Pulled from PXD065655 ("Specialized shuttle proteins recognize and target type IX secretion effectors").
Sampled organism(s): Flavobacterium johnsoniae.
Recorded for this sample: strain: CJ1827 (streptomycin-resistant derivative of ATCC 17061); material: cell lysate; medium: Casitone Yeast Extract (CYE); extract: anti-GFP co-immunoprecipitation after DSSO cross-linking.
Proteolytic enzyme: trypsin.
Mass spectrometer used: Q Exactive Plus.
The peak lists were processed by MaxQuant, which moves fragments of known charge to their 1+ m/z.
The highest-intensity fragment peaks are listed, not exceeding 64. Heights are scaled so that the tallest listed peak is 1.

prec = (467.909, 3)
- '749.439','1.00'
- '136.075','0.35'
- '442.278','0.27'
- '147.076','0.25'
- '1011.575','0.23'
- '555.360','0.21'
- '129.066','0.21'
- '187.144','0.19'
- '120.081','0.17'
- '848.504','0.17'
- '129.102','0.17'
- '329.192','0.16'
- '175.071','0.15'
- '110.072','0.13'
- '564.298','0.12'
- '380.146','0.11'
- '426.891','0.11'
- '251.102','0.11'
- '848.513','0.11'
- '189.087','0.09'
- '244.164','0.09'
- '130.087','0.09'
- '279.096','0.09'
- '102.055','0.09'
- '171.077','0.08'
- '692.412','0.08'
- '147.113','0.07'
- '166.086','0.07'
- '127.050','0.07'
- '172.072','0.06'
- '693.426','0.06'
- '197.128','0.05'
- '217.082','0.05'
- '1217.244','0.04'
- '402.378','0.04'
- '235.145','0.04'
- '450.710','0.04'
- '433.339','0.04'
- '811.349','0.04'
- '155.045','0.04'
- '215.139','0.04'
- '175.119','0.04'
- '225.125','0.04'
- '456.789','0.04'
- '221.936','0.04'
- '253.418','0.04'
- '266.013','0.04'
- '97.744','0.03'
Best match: SSTDYVGHLLGPR
Confidence: 0.99
Calculated mass: 1400.7048 Da
Explained intensity: 60%
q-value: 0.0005
Measured neutral mass: 1400.705 Da
Specificity: one end was not made by the enzyme
Stretches of unproven order: T3-D4, G11-P12
Ion assignments: 110.072 Imm-H; 136.075 Imm-Y; 147.076 a2; 171.077 ST-H2O internal; 175.071 b2; 175.119 y1; 189.087 ST internal; 217.082 TD internal; 251.102 DY-CO internal; 279.096 DY internal; 329.192 y3; 380.146 TDY internal; 442.278 y4; 555.360 y5; 692.412 y6; 749.439 y7; 848.513 y8; 1011.575 y9